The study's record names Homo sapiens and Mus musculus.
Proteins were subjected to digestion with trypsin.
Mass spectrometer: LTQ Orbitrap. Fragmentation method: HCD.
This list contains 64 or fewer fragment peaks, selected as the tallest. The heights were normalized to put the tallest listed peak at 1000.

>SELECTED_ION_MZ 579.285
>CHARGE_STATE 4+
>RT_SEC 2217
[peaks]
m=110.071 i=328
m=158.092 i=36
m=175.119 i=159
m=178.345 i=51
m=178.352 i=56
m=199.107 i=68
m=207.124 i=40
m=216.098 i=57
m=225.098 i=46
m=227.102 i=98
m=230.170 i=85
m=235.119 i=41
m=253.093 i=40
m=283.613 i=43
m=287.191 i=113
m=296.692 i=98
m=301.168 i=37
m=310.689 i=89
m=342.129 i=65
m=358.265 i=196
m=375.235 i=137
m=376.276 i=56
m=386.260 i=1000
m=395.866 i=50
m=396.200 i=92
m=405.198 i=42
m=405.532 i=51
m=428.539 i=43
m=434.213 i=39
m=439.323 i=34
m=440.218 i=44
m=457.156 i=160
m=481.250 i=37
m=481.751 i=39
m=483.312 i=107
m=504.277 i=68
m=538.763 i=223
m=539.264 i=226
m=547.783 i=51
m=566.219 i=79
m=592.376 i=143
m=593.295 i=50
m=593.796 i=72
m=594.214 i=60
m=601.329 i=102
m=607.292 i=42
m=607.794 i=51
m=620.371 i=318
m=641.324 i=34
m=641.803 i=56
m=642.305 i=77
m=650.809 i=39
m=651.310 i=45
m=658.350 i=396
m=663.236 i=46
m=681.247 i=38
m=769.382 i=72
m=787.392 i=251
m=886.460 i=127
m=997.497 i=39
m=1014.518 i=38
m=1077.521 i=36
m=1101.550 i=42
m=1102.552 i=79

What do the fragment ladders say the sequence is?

The precursor at m/z 579.285 with charge 4+ has a neutral mass of 2313.111 Da.

Reading the y ions from the C-terminus, with water plus a proton (19.018) as the start:
y1 175.119: +156.101 = R
y3 375.235: +200.116 = a gap, perhaps L/I + S, or T + V
y4 504.277: +129.042 = E
y5 601.329: +97.052 = P
y6 658.350: +57.021 = G
y7 787.392: +129.042 = E
y8 886.460: +99.068 = V
y9 1014.518: +128.058 = Q
y10 1101.550: +87.032 = S
What remains between the final y ion and the whole peptide (MH+)? 1212.57 = a gap, left open

From a start of one proton (1.007), the b ions read from the N-terminal end:
b1 287.191: +286.184 = G with the terminal +229.16
b2 386.260: +99.069 = V
b3 483.312: +97.052 = P
b4 620.371: +137.059 = H

From b 620.371, y 1101.550 and the neutral mass: 593.20 = a gap, left open

So far the sequence reads (+229.16)-GVPH<593.20>SQVEGPE<200.116>R, with masses in place of the unread parts.

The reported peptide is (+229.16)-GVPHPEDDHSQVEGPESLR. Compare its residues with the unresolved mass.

593.20 = PEDDH (calculated 593.208)
200.116 = SL (calculated 200.116)
Total: 2313.119 Da calculated, 2313.111 Da from the precursor.

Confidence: secure, 99%
Interpreted peaks: 110.071 = immonium H, 158.092 = y1-NH3+, 175.119 = y1+, 199.107 = internal-PE-CO, 207.124 = internal-PH-CO, 216.098 = internal-SQ, 225.098 = internal-HS, 227.102 = internal-PE, 230.170 = whole tag, 235.119 = internal-PH, 253.093 = internal-DH, 287.191 = b1+, 301.168 = y5++, 310.689 = b4++, 342.129 = internal-PED, 358.265 = a2+, 375.235 = y3+, 386.260 = b2+, 405.198 = b9+++, 405.532 = b9+++ 13C, 434.213 = b10+++, 457.156 = internal-PEDD, 481.250 = b7++, 481.751 = b7++ 13C, 483.312 = b3+, 504.277 = y4+, 538.763 = b8++, 539.264 = b8++ 13C, 592.376 = a4+, 594.214 = internal-PEDDH, 601.329 = y5+, 607.292 = b9++, 607.794 = b9++ 13C, 620.371 = b4+, 641.324 = y6-NH3+, 641.803 = b10-H2O++, 642.305 = b10-H2O++ 13C, 650.809 = b10++, 651.310 = b10++ 13C, 658.350 = y6+, 681.247 = internal-PEDDHS, 769.382 = y7-H2O+, 787.392 = y7+, 886.460 = y8+, 997.497 = y9-NH3+, 1014.518 = y9+, 1101.550 = y10+